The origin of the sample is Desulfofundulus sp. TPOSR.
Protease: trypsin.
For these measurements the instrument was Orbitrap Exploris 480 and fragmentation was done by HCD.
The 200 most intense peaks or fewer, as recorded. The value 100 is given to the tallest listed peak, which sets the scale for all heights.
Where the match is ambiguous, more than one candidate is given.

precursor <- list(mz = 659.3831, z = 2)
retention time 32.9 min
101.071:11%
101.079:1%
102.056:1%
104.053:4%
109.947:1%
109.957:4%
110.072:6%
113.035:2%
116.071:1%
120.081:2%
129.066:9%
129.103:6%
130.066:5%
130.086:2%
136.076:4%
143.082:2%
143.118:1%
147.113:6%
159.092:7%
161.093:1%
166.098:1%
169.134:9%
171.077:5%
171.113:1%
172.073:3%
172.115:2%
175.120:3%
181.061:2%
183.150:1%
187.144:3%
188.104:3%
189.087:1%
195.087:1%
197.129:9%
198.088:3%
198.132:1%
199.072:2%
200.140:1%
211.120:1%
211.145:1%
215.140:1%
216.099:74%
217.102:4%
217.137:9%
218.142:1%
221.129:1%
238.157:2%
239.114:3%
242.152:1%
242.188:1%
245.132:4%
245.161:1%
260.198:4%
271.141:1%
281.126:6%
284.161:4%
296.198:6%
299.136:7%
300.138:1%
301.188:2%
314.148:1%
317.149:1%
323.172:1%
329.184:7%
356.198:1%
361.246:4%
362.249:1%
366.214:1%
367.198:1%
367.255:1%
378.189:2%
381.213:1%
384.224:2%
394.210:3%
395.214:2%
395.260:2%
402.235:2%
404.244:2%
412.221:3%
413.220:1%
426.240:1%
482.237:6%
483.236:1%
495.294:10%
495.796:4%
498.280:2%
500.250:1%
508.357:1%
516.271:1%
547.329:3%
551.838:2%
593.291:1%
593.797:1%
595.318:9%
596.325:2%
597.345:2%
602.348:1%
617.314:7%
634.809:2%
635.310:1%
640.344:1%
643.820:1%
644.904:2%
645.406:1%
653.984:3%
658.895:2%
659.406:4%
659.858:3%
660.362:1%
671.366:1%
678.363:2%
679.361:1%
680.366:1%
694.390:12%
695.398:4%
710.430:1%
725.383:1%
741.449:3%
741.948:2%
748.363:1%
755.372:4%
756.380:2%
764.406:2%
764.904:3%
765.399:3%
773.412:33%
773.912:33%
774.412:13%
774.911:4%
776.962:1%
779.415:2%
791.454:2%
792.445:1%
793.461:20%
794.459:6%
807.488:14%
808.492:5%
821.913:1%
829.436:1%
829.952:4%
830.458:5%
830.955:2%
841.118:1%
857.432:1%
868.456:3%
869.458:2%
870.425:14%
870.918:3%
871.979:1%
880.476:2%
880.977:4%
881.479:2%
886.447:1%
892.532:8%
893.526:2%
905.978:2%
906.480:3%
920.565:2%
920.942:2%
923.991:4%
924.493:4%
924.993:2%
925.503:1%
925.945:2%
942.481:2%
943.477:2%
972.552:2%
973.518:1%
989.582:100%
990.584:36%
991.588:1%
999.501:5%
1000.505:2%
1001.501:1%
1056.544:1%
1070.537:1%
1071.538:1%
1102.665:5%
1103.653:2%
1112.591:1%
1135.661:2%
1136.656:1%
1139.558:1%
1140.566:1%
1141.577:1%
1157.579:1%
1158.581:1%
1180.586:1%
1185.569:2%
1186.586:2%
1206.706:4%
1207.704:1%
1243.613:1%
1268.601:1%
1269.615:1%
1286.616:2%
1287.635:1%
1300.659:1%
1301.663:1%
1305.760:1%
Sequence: TNIPVVVLSYGR
Est. probability: 99%
Modified residues: none | Elemental formula: C60H100N16O17 | Monoisotopic mass: 1316.7452 Da | Backbone bonds with an ion: 8 of 11 | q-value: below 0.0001 | Observed mass: 1316.752 Da
Peak annotations: 136.076 immonium Y, 169.134 PV-CO internal, 175.120 y1, 183.150 IP-CO internal, 188.104 a2, 197.129 PV internal, 198.088 b2-H2O, 198.132 PV internal isotope, 199.072 b2-NH3, 211.145 IP internal, 216.099 b2, 217.102 b2 isotope, 296.198 PVV internal, 301.188 a3, 329.184 b3, 426.240 b4, 482.237 y4, 483.236 y4 isotope, 495.294 y9(2+), 495.796 y9(2+) isotope, 551.838 y10(2+), 595.318 y5, 596.325 y5 isotope, 694.390 y6, 695.398 y6 isotope, 793.461 y7, 794.459 y7 isotope, 892.532 y8, 972.552 y9-NH3, 989.582 y9, 990.584 y9 isotope, 991.588 y9 2nd isotope, 1102.665 y10